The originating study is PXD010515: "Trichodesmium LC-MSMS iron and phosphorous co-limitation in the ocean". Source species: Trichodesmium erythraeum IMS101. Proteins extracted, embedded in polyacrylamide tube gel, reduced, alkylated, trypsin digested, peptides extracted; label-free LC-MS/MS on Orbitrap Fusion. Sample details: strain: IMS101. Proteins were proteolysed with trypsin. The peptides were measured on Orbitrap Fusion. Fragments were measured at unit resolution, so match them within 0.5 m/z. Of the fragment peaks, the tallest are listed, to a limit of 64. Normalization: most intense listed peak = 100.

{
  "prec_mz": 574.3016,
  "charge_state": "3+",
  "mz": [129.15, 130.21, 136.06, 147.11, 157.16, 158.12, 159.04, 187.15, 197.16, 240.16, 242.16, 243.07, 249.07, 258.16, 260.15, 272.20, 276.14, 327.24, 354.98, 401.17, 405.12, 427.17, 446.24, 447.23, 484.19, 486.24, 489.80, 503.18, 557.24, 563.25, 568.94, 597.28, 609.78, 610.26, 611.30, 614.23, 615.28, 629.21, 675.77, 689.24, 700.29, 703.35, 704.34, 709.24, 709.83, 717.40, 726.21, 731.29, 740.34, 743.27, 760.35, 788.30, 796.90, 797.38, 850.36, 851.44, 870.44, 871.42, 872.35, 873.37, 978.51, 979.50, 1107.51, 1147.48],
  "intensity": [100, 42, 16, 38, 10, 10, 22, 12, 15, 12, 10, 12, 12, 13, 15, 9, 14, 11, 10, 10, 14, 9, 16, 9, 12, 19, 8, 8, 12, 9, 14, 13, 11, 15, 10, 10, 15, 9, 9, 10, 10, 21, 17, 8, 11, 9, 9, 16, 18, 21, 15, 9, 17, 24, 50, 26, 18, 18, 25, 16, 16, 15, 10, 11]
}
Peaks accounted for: 147.11 y1 +K, 260.15 y2 +L, 446.24 y3 +W, 703.35 y5 +QE, 850.36 y6 +F, 978.51 y7 +K, 489.80 y7^2+, 1107.51 y8 +E, 675.77 y10^2+ +DQ, 740.34 y11^2+ +E, 797.38 y12^2+ +L, 242.16 b2 +KL, 486.24 b4 +ED, 614.23 b5 +Q, 743.27 b6 +E, 129.15 y1-H2O, 557.24 y4-H2O, 597.28 b5-NH3, 427.17 b7-H2O^2+, 731.29 b11^2+ or y11-H2O^2+, 159.04 W immonium, 851.44 y6 M+1
Top hit: KLEDQEKFQEWLK (high)
Calculated monoisotopic mass: 1719.8832 Da; Precursor mass error: -0.1 ppm; Bond coverage: 11 of 12; From protein: peptidylprolyl isomerase (Tery_3559, Q10YN0); Location: 71-83; Order not shown by the fragments: Q9-E10